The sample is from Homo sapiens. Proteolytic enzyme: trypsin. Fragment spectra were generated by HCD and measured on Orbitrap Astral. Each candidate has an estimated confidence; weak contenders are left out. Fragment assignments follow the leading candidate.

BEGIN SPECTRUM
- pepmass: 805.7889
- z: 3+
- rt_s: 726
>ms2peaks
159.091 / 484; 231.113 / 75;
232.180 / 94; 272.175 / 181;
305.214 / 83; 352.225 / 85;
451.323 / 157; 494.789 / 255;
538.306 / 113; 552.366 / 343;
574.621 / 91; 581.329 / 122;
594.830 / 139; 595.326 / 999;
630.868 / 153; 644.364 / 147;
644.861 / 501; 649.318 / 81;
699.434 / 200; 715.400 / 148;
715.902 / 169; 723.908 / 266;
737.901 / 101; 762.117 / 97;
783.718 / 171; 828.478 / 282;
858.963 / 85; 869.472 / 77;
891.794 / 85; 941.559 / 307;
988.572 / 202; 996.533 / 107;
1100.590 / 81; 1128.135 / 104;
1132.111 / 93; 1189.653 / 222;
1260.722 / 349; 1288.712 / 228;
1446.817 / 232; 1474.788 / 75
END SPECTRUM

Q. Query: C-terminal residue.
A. K (lysine).

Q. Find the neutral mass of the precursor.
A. Using (m/z − 1.00728) × 3, the mass is 2414.345 Da.

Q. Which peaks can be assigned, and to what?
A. 451.323: y1 +K[+304.2071], 552.366: y2 +T, 699.434: y3 +F, 828.478: y4 +E, 941.559: y5 +I, 352.225: b3 2+ +[+304.2071]-RIE, 988.572: b6 +GLD, 494.789: b6 2+, 538.306: b7 2+ +S, 1189.653: b8 +N, 595.326: b8 2+, 1288.712: b9 +V, 644.861: b9 2+, 1474.788: b10 +W, 737.901: b10 2+, 858.963: b12 2+ +IE, 1260.722: a9, 159.091: immonium W, 305.214: intact tag

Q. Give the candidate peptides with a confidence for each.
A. [+304.2071]-RIEGLDSNVWIEFTK[+304.2071]
Match confidence: 0.99

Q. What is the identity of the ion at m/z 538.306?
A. The peak at m/z 538.306 belongs to b7 2+, i.e. the first 7 residues (RIEGLDS), charge 2+.

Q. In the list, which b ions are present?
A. b3, b6, b7, b8, b9, b10 and b12.